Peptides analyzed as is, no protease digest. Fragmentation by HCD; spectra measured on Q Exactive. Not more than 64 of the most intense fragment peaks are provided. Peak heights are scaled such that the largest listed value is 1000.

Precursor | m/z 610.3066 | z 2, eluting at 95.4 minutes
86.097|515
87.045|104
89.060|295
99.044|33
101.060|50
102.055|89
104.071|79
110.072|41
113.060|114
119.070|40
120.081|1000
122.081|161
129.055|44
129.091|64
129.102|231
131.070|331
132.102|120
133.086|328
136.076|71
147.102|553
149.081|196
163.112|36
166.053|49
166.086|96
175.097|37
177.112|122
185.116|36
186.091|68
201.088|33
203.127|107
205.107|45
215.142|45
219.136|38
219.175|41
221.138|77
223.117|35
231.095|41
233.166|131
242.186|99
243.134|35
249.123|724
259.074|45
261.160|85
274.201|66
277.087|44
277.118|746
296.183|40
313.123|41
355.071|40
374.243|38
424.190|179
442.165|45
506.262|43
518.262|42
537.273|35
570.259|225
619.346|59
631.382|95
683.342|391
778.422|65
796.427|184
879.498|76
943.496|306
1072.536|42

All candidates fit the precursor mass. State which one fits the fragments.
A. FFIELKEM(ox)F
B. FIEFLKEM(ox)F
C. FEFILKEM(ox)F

Answer: C

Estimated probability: 99%
Annotation:
imm L/I: 86.10
imm E: 102.06
imm F: 120.08
y1: 166.09
int FI-CO: 233.17
int LK: 242.19
a2: 249.12
int EM(ox)-H2O: 259.07
int FI: 261.16
int EM(ox): 277.09
b2: 277.12
y2: 313.12
int FIL: 374.24
b3: 424.19
y3: 442.17
y4-CH4SO: 506.26
int LKEM(ox): 518.26
b4: 537.27
y4: 570.26
y5-CH4SO: 619.35
y5: 683.34
y6-H2O: 778.42
y6: 796.43
y7-CH4SO: 879.50
y7: 943.50
y8: 1072.54